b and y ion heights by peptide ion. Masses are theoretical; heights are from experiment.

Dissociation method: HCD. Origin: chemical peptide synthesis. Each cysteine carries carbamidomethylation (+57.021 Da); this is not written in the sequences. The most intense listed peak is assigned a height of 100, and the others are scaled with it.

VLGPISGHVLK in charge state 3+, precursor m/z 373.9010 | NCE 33
147.113 25 y1
213.160 16 b2
260.197 14 y2
270.181 3 b3
320.692 2 y6²⁺
359.265 11 y3
377.235 1 y7²⁺
425.761 15 y8²⁺
454.272 5 y9²⁺
496.324 9 y4
553.346 19 y5
640.378 100 y6
753.462 43 y7
761.430 4 b8
850.515 4 y8
907.536 5 y9

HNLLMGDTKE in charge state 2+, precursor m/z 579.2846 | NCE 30
148.060 11 y1
252.109 100 b2
276.155 38 y2
365.193 43 b3
377.203 83 y3
478.277 58 b4
492.230 4 y4
549.251 26 y5
609.318 37 b5
666.339 18 b6
680.292 27 y6
781.366 96 b7
793.376 30 y7
882.414 57 b8
906.460 46 y8
1010.509 6 b9
1020.503 47 y9

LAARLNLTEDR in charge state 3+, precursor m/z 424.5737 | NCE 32
175.119 24 y1
185.128 5 b2
290.146 19 y2
412.267 2 b4
419.188 8 y3
508.778 2 y8²⁺
520.236 14 y4
544.296 53 y9²⁺
579.815 100 y10²⁺
633.320 4 y5
639.394 10 b6
747.363 4 y6
752.478 1 b7
860.447 5 y7

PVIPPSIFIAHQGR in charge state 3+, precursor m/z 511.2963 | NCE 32
175.119 2 y1
197.128 45 b2
249.133 1 y4²⁺
284.651 2 y5²⁺
310.213 5 b3
360.199 4 y3
414.727 1 y7²⁺
471.269 2 y8²⁺
497.258 8 y4
514.785 3 y9²⁺
563.312 26 y10²⁺
568.295 16 y5
591.350 2 b6
611.838 100 y11²⁺
668.380 3 y12²⁺
681.379 10 y6
704.434 3 b7
828.448 13 y7
851.503 2 b8
941.532 3 y8
1028.564 7 y9
1125.616 16 y10
1222.669 2 y11

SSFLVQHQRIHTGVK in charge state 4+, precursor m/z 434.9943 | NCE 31
147.113 17 y1
175.071 21 b2
246.181 3 y2
303.203 7 y3
322.140 2 b3
359.209 3 y9³⁺
404.250 11 y4
405.751 2 y7²⁺
434.918 23 y11³⁺
469.780 12 y8²⁺
472.613 27 y12³⁺
521.635 20 y13³⁺
538.310 39 y9²⁺
541.309 6 y5
550.646 4 y14³⁺
602.339 45 y10²⁺
651.873 100 y11²⁺
654.393 3 y6
708.415 50 y12²⁺
810.494 2 y7
938.553 4 y8
1075.612 3 y9

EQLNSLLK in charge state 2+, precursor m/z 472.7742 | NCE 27
147.113 44 y1
258.108 16 b2
260.197 37 y2
344.224 9 y6²⁺
371.193 1 b3
373.281 13 y3
408.253 3 y7²⁺
460.313 49 y4
574.356 92 y5
687.440 100 y6
815.499 2 y7

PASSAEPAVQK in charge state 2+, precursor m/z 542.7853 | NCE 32
147.113 10 y1
169.097 80 b2
256.129 28 b3
275.171 21 y2
343.161 7 b4
374.240 13 y3
414.198 5 b5
445.277 3 y4
542.330 90 y5
543.241 16 b6
640.294 1 b7
671.372 16 y6
711.331 14 b8
742.409 22 y7
810.399 7 b9
829.441 27 y8
916.473 100 y9
938.458 2 b10
987.511 52 y10

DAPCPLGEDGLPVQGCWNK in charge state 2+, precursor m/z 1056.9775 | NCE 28
147.113 3 y1
261.156 4 y2
284.124 2 b3
444.155 8 b4
447.235 5 y3
541.208 1 b5
607.266 3 y4
654.292 12 b6
664.287 17 y5
711.313 2 b7
792.346 14 y6
835.404 50 y15²⁺
840.356 4 b8
891.414 1 y7
915.419 6 y16²⁺
963.945 100 y17²⁺
988.467 75 y8
999.464 5 y18²⁺
1012.404 2 b10
1101.551 3 y9
1125.488 13 b11
1158.572 14 y10
1273.599 9 y11
1402.642 2 y12
1459.663 9 y13
1669.800 1 y15

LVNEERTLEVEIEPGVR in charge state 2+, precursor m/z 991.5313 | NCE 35
175.119 40 y1
213.160 4 b2
428.262 100 y4
557.304 8 y5
670.388 16 y6
699.391 8 y12²⁺
741.389 8 b6
763.912 24 y13²⁺
799.431 8 y7
898.499 16 y8
1027.542 12 y9
1084.563 12 b9
1140.626 8 y10
1183.632 4 b10
1241.674 12 y11
1312.674 16 b11
1526.817 16 y13
1554.801 24 b13

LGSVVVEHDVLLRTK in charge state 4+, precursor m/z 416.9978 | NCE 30
147.113 7 y1
171.113 15 b2
248.160 3 y2
258.145 3 b3
315.719 1 y5²⁺
327.866 1 y8³⁺
357.213 1 b4
365.253 1 y6²⁺
403.903 1 y10³⁺
404.262 8 y3
436.926 4 y11³⁺
491.296 50 y8²⁺
517.346 18 y4
555.817 30 y9²⁺
605.351 68 y10²⁺
630.430 22 y5
654.885 100 y11²⁺
704.420 15 y12²⁺
729.498 21 y6
844.525 28 y7
981.584 13 y8
1110.627 8 y9
1209.695 1 y10